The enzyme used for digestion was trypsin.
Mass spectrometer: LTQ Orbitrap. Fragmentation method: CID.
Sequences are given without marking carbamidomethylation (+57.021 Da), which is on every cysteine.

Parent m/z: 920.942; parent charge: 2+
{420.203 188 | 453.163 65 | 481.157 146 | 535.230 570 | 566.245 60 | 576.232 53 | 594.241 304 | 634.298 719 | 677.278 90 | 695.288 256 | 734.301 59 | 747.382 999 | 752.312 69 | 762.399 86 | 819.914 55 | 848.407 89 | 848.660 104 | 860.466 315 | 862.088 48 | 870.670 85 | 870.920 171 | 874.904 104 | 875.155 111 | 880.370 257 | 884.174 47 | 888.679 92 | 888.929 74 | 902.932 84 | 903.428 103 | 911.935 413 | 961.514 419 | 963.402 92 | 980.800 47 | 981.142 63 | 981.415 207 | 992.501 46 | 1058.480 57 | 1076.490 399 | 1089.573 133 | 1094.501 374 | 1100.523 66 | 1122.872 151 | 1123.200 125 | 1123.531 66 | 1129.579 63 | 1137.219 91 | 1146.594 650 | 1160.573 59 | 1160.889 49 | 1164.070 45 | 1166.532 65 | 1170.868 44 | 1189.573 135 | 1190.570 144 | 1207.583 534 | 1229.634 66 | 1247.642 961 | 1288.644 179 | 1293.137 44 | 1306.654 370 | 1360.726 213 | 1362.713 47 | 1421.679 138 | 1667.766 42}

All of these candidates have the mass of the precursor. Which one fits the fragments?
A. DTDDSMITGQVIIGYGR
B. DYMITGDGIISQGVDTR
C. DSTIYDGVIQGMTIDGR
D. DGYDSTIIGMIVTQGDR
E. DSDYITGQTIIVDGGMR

It's E: DSDYITGQTIIVDGGMR. Matched b and y ions: 0 for A, 2 for B, 5 for C, 3 for D and 22 for E.

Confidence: very strong, 99%
Assigned peaks: 420.203 [y4]; 453.163 [a4]; 481.157 [b4]; 535.230 [y5]; 566.245 [a5]; 576.232 [b5-H2O]; 594.241 [b5]; 634.298 [y6]; 677.278 [b6-H2O]; 695.288 [b6]; 734.301 [b7-H2O]; 747.382 [y7]; 752.312 [b7]; 762.399 [y14^2+]; 819.914 [y15^2+]; 860.466 [y8]; 880.370 [b8]; 911.935 [prec-H2O^2+]; 961.514 [y9]; 963.402 [b9-H2O]; 981.415 [b9]; 1076.490 [b10-H2O]; 1089.573 [y10]; 1094.501 [b10]; 1146.594 [y11]; 1189.573 [b11-H2O]; 1190.570 [b11-H2O M+1]; 1207.583 [b11]; 1229.634 [y12-H2O]; 1247.642 [y12]; 1288.644 [b12-H2O]; 1306.654 [b12]; 1360.726 [y13]; 1421.679 [b13]